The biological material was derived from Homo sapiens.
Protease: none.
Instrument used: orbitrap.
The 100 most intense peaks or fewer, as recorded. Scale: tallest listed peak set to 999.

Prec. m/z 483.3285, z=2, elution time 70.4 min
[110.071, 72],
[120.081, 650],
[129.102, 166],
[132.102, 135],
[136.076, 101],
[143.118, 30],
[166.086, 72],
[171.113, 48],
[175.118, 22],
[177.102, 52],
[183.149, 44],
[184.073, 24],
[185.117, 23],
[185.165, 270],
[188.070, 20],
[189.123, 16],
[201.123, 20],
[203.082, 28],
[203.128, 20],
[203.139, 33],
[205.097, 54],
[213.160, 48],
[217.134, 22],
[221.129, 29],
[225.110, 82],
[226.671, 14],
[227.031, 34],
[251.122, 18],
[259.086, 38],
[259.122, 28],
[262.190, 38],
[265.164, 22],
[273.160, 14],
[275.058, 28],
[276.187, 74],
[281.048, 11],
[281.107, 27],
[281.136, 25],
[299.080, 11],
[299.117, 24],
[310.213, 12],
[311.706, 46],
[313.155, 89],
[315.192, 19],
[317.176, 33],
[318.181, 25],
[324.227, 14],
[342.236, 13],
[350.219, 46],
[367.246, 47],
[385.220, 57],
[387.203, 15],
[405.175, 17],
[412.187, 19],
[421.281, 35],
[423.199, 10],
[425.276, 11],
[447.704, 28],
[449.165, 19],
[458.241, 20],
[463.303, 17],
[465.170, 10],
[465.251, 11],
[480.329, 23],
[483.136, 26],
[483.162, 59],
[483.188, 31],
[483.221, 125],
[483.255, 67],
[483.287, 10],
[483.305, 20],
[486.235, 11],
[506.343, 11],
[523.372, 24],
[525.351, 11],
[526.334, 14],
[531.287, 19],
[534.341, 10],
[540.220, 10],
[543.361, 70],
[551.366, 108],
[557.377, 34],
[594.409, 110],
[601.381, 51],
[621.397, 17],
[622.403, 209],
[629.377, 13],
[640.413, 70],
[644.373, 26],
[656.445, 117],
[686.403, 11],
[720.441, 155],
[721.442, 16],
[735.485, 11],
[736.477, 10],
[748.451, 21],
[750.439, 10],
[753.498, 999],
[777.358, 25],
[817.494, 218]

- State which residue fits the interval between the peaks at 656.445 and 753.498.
  The two peaks differ by 97.053; this matches proline (P), residue mass 97.053.

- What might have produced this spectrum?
  LVPLRIAAL (98%)

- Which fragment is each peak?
  y1 132.102, y2 203.139, y5 543.361, y6 656.445, y7 753.498, b2 213.160, b3 310.213, y5-NH3 526.334, y7-NH3 736.477, a2 185.165, internal PLR 367.246, internal PLRI 480.329, internal PLRIA 551.366, internal PLRIAA 622.403

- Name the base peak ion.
  m/z 753.498 represents y7, namely the last 7 residues (PLRIAAL), charge 1+.

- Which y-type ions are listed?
  y1, y2, y5, y6 and y7.

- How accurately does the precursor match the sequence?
  Against the calculated m/z of 483.3289, the error is -0.9 ppm.